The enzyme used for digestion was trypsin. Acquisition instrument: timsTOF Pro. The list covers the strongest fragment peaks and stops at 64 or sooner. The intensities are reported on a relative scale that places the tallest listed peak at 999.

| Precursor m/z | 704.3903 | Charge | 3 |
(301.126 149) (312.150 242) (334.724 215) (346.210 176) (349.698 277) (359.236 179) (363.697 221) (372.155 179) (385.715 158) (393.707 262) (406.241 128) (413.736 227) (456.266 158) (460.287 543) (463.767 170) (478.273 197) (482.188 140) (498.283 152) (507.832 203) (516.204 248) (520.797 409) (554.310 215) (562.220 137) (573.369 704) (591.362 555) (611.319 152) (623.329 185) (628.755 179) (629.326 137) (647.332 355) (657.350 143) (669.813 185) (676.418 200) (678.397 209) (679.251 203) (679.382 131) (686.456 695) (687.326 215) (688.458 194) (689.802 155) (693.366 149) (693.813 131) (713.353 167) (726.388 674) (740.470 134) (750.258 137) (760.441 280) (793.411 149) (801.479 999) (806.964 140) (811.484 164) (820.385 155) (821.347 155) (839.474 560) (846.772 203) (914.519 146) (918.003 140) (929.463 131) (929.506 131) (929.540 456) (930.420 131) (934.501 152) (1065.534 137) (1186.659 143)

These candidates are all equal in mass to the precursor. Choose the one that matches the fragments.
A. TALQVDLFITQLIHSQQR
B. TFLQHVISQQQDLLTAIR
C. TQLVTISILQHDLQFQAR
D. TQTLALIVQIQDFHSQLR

Candidate B, TFLQHVISQQQDLLTAIR. A count of matched b and y ions gives 0 for A, 11 for B, 0 for C and 0 for D.

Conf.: confident
Ions assigned:
* 359.236 = y_3
* 460.287 = y_4
* 573.369 = y_5
* 686.456 = y_6
* 801.479 = y_7
* 929.540 = y_8
* 726.388 = b_6
* 363.697 = b_6^2
* 839.474 = b_7
* 463.767 = b_8^2
* 713.353 = b_12^2
* 334.724 = y_6-H2O^2
* 456.266 = y_8-H2O^2
* 520.797 = y_9-NH3^2
* 647.332 = b_11-NH3^2
* 811.484 = a_7
* 478.273 = internal LQHV